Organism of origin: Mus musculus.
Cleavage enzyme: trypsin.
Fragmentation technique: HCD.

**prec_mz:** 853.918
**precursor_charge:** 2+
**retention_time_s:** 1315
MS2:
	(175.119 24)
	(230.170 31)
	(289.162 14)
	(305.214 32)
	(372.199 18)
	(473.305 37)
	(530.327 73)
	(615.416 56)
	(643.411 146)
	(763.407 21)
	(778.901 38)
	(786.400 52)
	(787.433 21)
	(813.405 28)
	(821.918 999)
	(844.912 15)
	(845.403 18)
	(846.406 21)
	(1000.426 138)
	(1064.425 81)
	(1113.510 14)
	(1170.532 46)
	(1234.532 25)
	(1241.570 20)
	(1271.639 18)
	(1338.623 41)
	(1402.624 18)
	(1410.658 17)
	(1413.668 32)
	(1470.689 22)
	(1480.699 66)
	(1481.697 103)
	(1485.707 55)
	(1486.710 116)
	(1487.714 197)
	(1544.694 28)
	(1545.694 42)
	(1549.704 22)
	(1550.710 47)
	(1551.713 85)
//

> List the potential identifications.
[TMTpro]-PAGLPC[Carbamidomethyl]QNEM[Oxidation]NR (99%)

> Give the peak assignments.
175.119 y1; 289.162 y2; 305.214 intact tag; 372.199 y3-CH4SO; 473.305 b2; 530.327 b3; 615.416 a4; 643.411 b4; 821.918 precursor-CH4SO²⁺; 844.912 precursor-H2O²⁺; 845.403 precursor-NH3²⁺; 1000.426 y8-CH4SO; 1064.425 y8; 1113.510 y9-CH4SO; 1170.532 y10-CH4SO; 1234.532 y10; 1241.570 y11-CH4SO; 1271.639 b9

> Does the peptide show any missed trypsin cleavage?
Zero.

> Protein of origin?
Testican-1 (Spock1, Q62288), residues 311 to 322.